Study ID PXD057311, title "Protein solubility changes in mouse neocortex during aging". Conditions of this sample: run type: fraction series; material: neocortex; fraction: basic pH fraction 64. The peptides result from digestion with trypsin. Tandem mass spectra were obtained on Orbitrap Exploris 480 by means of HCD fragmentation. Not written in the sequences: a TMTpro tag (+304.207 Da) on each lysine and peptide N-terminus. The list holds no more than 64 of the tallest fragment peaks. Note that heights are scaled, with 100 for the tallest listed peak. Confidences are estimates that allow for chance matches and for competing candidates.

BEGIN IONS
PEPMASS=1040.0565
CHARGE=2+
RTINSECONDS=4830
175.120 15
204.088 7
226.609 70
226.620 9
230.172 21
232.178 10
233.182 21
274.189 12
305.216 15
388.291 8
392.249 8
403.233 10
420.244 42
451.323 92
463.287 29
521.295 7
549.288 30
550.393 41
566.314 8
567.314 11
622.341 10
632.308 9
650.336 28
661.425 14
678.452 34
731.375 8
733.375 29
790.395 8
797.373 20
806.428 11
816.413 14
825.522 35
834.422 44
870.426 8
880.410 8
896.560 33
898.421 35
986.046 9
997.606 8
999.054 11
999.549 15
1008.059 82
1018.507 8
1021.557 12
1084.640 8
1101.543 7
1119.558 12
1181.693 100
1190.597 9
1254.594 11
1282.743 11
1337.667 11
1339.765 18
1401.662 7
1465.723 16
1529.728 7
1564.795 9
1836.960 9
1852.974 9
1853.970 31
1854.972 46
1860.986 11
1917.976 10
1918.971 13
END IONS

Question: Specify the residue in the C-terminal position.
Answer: Lysine (K).

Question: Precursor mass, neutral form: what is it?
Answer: Using (m/z − 1.00728) × 2, the mass is 2078.098 Da.

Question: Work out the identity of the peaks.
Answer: 305.216 -> cleaved tag, 392.249 -> a1, 420.244 -> b1, 451.323 -> y1, 521.295 -> a2, 549.288 -> b2, 550.393 -> y2, 622.341 -> a3, 632.308 -> PSTAFQ internal, 650.336 -> b3, 661.425 -> y3-NH3, 678.452 -> y3, 733.375 -> b4-CH4SO, 797.373 -> b4, 825.522 -> y4, 834.422 -> b5-CH4SO, 870.426 -> a5, 880.410 -> b5-H2O, 896.560 -> y5, 898.421 -> b5, 997.606 -> y6, 1008.059 -> precursor-CH4SO++, 1018.507 -> b7-CH4SO, 1084.640 -> y7, 1119.558 -> b8-CH4SO, 1181.693 -> y8, 1190.597 -> b9-CH4SO, 1254.594 -> b9, 1282.743 -> y9, 1337.667 -> b10-CH4SO, 1401.662 -> b10, 1465.723 -> b11-CH4SO, 1529.728 -> b11, 1564.795 -> b12-CH4SO

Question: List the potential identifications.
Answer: DETM[+15.9949]TPSTAFQVK - very high

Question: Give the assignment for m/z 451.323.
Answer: The peak at m/z 451.323 is assigned to y1, which represents the last residue (K), charge 1+.

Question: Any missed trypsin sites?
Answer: There are none.

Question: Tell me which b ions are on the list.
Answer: b1, b2, b3, b4, b5, b9, b10 and b11.